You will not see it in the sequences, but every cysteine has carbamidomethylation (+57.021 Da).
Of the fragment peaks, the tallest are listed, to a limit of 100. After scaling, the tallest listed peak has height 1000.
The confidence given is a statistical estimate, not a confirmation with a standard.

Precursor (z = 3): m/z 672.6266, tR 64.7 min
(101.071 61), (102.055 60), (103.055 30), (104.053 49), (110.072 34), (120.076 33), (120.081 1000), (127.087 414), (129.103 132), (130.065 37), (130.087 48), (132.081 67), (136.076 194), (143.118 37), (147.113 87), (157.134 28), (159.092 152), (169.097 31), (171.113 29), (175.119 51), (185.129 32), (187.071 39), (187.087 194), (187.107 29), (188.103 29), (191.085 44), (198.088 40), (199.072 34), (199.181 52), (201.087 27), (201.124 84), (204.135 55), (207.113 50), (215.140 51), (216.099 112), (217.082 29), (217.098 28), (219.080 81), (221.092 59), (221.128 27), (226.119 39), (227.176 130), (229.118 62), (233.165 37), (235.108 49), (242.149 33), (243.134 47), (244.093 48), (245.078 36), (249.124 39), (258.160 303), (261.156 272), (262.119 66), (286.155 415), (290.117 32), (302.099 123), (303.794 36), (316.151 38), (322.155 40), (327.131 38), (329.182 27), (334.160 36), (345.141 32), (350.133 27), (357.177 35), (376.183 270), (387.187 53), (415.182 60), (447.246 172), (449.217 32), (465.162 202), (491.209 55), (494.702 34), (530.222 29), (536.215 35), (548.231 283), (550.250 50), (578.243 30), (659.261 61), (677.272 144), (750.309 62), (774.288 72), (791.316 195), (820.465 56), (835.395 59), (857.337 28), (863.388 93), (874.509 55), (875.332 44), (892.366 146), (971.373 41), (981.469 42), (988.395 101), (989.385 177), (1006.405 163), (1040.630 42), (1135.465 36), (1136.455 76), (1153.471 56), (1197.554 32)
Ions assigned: y1 147.113, y2 204.135, y3 261.156, y4 376.183, y5 491.209, y6 548.231, y7 677.272, y8 791.316, y9 892.366, y10 1006.405, y11 1153.471, b2 286.155, b3 449.217, b6 750.309, b7 863.388, y1-H2O 129.103, y1-NH3 130.087, y2-NH3 187.107, y6-H2O 530.222, y7-H2O 659.261, y8-NH3 774.288, y9-NH3 875.332, y10-H2O 988.395, y10-NH3 989.385, y10-H2O²⁺ 494.702, y11-H2O 1135.465, y11-NH3 1136.455, y16-NH3²⁺ 857.337, a2 258.160, a7 835.395, internal-GE 187.071, internal-NT-CO 188.103, internal-NT-H2O 198.088, internal-DL-CO 201.124, internal-NT 216.099, internal-ED-CO 217.082, internal-YG 221.092, internal-DL 229.118, internal-NE 244.093, internal-ED 245.078, internal-FN 262.119, internal-GED 302.099, internal-TNE-H2O 327.131, internal-TNE 345.141, internal-YGE 350.133, internal-GEDL 415.182, internal-YGED 465.162, internal-WYGE 536.215, E immonium 102.055, F immonium 120.081, Y immonium 136.076, W immonium 159.092
Possible identities:
  VWYGEDLFNTNEGDN(deam)GGK [secure, 99%]
Modified residues: deamidation on N15 | Elemental formula: C88H122N22O33 | Precursor error: +1.7 ppm | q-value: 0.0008 | Protein: Uncharacterized protein LOC116294986 (LOC116294986, A0A6P8HTI4) | Precursor neutral mass: 2014.858 Da

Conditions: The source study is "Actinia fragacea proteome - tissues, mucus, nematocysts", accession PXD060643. Sampled organism(s): Actinia fragacea. Experimental condition: extract: SDT buffer protein extract, trypsin digest. Digestion enzyme: trypsin. Mass spectrometer: Q Exactive HF. Fragmentation method: HCD.